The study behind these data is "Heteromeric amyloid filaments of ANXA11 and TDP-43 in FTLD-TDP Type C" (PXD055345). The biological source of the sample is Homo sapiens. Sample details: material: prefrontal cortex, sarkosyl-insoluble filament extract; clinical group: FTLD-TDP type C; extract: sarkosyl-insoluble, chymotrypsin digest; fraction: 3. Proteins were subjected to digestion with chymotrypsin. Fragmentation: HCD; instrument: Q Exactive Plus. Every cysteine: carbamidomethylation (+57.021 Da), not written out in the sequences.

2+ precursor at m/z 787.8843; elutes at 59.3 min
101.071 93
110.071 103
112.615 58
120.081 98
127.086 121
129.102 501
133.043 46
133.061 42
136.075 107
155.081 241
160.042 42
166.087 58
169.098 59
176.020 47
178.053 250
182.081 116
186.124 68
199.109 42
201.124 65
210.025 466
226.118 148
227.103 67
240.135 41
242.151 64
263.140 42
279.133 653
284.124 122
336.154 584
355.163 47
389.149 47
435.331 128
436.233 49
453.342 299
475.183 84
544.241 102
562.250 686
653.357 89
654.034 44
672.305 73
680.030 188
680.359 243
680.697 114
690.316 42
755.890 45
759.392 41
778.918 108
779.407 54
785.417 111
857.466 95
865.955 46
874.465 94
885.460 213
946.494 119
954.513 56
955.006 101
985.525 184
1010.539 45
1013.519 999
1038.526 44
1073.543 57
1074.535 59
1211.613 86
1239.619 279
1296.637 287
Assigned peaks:
* 1013.52 = b(8)
* 562.25 = y(5)
* 279.13 = y(2)
* 336.15 = y(3)
* 1296.64 = b(11)
* 1239.62 = b(10)
* 155.08 = internal GP
* 885.46 = b(7)
* 985.53 = a(8)
* 226.12 = internal QP
* 284.12 = internal PEG
* 127.09 = internal GP-CO
* 182.08 = y(1)
* 136.08 = immonium Y
* 544.24 = y(5)-H2O
* 857.47 = a(7)
* 101.07 = immonium Q
* 1211.61 = a(10)
* 227.10 = internal PE
* 201.12 = a(2)
* 1073.54 = y(9)
* 389.15 = b(3)
* 355.16 = internal QPE
* 133.04 = immonium C(cam)
* 199.11 = internal PE-CO
Hits:
* IDCIRQVQPEGPY: 0.99
Calculated monoisotopic mass: 1573.7559 Da | Mass error: -1.2 ppm | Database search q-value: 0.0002 | Protein's organism: Homo sapiens | Residues the ladder does not order: I1-C3, R5-V7, P9-E10